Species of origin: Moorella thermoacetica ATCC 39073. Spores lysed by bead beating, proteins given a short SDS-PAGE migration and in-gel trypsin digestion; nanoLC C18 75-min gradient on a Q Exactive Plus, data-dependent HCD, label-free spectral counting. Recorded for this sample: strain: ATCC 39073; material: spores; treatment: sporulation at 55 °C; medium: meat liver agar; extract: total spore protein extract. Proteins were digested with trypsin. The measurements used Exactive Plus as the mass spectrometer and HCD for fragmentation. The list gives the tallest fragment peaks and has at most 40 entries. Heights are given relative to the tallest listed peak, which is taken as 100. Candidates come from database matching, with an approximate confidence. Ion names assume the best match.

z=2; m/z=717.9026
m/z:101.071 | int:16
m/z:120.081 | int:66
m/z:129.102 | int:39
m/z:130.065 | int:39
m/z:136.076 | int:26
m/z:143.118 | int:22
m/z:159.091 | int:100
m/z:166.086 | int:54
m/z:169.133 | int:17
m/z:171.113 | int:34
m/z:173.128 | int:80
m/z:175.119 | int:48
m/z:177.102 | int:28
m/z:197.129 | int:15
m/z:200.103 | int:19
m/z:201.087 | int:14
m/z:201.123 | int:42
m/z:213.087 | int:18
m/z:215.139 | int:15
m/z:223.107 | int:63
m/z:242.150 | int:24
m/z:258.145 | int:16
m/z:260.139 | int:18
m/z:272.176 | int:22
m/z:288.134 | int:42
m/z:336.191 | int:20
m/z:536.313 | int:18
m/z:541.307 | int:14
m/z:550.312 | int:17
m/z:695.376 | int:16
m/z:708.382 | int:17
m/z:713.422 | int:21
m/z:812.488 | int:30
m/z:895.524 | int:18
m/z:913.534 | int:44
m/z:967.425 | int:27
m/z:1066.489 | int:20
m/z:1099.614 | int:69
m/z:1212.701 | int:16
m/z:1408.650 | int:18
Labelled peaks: 166.086 y1, 223.107 y2, 336.191 y3, 713.422 b6, 812.488 b7, 913.534 b8, 1099.614 b9, 550.312 b9²⁺, 1212.701 b10, 895.524 b8-H2O, 541.307 b9-H2O²⁺, 143.118 int(IG-CO), 171.113 int(IG), 173.128 int(VT-CO), 201.123 int(VT), 260.139 int(TW-CO), 288.134 int(TW), 120.081 F immonium, 159.091 W immonium
Potential peptides:
1. KKLDEVVTWIGF, probability 99%
Mods: none
Molecular formula: C69H107N15O18
Theoretical neutral mass: 1433.7919 Da
Precursor mass error: -0.8 ppm
Share of listed intensity explained: 62%
Neutral mass: 1433.791 Da
Stretches of unproven order: K1-V6